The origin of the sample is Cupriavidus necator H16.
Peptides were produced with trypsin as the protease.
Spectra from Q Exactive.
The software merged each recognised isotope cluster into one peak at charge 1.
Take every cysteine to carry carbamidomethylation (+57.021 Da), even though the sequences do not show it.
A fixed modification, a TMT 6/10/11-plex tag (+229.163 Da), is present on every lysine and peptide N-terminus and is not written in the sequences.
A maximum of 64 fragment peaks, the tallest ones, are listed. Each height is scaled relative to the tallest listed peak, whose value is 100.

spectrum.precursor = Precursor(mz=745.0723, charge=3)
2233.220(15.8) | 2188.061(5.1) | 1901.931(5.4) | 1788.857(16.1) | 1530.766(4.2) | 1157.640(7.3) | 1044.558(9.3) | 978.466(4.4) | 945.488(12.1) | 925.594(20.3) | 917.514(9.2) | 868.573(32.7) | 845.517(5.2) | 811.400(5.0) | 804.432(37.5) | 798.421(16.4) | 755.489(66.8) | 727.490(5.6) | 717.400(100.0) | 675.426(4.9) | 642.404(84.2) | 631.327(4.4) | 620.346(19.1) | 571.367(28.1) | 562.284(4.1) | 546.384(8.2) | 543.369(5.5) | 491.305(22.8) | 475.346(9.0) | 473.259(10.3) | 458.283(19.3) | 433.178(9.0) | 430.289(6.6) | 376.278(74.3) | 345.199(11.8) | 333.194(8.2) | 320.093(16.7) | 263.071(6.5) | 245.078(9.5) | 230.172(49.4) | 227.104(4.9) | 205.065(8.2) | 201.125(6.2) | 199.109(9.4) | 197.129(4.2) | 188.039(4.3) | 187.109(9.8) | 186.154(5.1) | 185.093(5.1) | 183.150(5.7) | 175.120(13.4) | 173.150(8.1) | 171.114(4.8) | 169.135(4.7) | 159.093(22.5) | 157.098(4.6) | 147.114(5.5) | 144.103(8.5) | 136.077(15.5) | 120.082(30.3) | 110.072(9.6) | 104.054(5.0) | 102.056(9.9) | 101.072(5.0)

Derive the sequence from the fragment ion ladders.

Given a precursor m/z of 745.0723 and a charge of 3+, the neutral mass equals 2232.195 Da.

y ladder from the C-terminus, baseline water + proton = 19.018:
y1 376.278: +357.260 = K(+229.16)
y2 491.305: +115.027 = D
y3 620.346: +129.041 = E
y4 717.400: +97.054 = P
y5 804.432: +87.032 = S
y6 917.514: +113.082 = L/I
Difference between MH+ and the last y ion: 1315.69 = a stretch of undetermined residues

b series (read from the N-terminus; start 1.007, a proton):
b1 345.199: +344.192 = D with the terminal +229.16
b2 458.283: +113.084 = L/I
b3 571.367: +113.084 = L/I
b4 642.404: +71.037 = A
b5 755.489: +113.085 = L/I
b6 868.573: +113.084 = L/I
b7 925.594: +57.021 = G

Given the precursor mass, the b ion at 925.594 and the y ion at 917.514 break bonds that are 391.10 apart: a stretch of undetermined residues

These steps get as far as DLLALLG<391.10>LSPEDK, leaving the gaps open. L = Leu or Ile.

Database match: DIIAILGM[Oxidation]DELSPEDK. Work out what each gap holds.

The gap of 391.10 is M[Oxidation]DE, calculated 391.105.
Total: 2232.196 Da calculated, 2232.195 Da from the precursor.

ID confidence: 99%
Ion assignments: y1 at 376.278; y2 at 491.305; y3 at 620.346; y4 at 717.400; y5 at 804.432; y6 at 917.514; b1 at 345.199; b2 at 458.283; b3 at 571.367; b4 at 642.404; b5 at 755.489; b6 at 868.573; b7 at 925.594; a2 at 430.289; a3 at 543.369; a5 at 727.490; precursor at 2233.220; int. SP-CO at 157.098; int. LG at 171.114; int. SP at 185.093; int. PE-CO at 199.109; int. LS at 201.125; int. GM[Oxidation] at 205.065; int. PE at 227.104; int. DE at 245.078; int. M[Oxidation]D at 263.071; int. GM[Oxidation]D at 320.093; int. LGM[Oxidation]D at 433.178; immonium E at 102.056; immonium M at 104.054; intact tag at 230.172